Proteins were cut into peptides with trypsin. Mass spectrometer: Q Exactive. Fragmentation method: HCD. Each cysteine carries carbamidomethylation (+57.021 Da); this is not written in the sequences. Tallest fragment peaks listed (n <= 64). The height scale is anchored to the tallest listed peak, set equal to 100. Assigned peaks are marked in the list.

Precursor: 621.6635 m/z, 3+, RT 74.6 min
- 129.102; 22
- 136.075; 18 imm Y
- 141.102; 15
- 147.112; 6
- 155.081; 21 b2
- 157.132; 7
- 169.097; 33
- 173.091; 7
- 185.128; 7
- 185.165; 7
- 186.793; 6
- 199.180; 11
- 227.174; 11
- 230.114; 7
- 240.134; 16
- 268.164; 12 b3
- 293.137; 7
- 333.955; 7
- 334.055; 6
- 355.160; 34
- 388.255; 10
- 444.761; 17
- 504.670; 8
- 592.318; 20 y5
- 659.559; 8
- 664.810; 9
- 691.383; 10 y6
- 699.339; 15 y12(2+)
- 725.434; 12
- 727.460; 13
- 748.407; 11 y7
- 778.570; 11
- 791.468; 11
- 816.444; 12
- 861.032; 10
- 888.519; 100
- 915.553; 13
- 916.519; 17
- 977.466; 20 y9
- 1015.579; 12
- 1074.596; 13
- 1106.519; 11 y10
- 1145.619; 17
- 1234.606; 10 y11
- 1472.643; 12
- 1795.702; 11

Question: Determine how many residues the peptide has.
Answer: It contains 17 residues.

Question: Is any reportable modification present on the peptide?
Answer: No, none to report.

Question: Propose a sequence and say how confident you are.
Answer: GPLVVYKENDGVAQAFR, near certain, 99%

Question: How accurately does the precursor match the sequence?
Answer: Expected m/z 621.6635; deviation 0.0 ppm.

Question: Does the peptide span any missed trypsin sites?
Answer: n = 1; after K7.

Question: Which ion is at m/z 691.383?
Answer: Assignment for m/z 691.383: y6, i.e. the last 6 residues (VAQAFR), charge 1+.

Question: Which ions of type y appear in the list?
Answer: y5, y6, y7, y9, y10, y11 and y12.